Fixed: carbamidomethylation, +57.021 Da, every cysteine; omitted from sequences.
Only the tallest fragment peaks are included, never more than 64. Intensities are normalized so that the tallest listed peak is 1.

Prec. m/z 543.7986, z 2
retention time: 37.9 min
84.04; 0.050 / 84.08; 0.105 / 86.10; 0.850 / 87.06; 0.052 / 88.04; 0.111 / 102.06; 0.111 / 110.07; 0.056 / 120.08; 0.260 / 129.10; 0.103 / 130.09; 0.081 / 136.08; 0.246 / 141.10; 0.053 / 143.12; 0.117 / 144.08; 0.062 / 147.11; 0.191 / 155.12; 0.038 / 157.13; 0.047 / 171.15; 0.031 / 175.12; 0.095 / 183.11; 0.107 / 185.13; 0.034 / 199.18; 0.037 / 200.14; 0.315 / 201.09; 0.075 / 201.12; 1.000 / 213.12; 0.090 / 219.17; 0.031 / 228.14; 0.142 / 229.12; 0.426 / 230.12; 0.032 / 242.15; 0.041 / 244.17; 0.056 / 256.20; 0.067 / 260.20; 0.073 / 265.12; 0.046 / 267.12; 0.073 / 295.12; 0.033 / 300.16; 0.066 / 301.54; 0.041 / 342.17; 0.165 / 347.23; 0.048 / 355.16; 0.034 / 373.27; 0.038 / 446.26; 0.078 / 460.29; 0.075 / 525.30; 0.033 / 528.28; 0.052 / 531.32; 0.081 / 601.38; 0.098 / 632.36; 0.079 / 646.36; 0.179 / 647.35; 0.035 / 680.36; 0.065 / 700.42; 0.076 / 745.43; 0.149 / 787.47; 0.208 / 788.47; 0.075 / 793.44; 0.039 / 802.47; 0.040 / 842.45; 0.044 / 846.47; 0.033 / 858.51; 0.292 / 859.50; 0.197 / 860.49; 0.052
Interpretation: [Formyl]-IAEVDASVVR
Confidence: 0.70
Next best: none of these 0.30
Neutral mass: 1085.583 Da
Peak identities: 175.12 y1, 460.29 y4, 531.32 y5, 646.36 y6, 745.43 y7, 213.12 b2, 342.17 b3, 185.13 a2, 300.16 int(AEV), 84.04 imm(E-H2O), 86.10 imm(L/I), 88.04 imm(D), 102.06 imm(E)

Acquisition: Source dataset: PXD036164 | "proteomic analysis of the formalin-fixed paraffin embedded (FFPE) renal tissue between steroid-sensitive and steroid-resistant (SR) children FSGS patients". The sample was taken from Homo sapiens. Sample details: material: kidney biopsy, formalin-fixed paraffin-embedded; clinical group: focal segmental glomerulosclerosis (children). The digestion used trypsin. Measured on Q Exactive HF (HCD).